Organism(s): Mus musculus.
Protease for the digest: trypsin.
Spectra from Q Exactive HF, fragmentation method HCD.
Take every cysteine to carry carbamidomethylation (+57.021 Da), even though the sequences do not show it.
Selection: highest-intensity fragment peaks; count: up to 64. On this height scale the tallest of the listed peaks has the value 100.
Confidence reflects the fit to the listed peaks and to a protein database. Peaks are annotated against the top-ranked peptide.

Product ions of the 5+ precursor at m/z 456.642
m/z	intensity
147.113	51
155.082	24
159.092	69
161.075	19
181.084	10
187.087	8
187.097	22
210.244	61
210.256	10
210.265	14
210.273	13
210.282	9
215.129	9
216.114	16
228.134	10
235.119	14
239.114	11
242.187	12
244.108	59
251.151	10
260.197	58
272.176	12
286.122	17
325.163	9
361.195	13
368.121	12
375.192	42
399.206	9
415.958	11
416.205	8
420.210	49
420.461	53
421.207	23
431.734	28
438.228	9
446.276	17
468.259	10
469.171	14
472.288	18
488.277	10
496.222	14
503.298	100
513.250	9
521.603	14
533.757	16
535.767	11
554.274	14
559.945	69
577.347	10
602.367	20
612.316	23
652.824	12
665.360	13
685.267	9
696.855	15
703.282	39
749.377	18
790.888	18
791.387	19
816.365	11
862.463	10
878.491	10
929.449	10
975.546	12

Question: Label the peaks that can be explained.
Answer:
147.11 y1
260.20 y2
446.28 y3
503.30 y4
602.37 y5
535.77 y9++
652.82 y11++
665.36 y17+++
155.08 b2
286.12 b3
399.21 b4
513.25 b5
612.32 b6
749.38 b7
375.19 b7++
862.46 b8
431.73 b8++
975.55 b9
488.28 b9++
521.60 b14+++
559.95 b15+++
242.19 y2-H2O
215.13 y3-NH3++
496.22 b5-NH3
216.11 GW-CO internal
228.13 LN internal
235.12 PH internal
239.11 HT internal
244.11 GW internal
251.15 HL internal
368.12 HDD internal
469.17 THDD internal
703.28 PHTHDD internal
159.09 immonium W

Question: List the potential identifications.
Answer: PGMLNVHLLPHTHDDVGWLK (firm)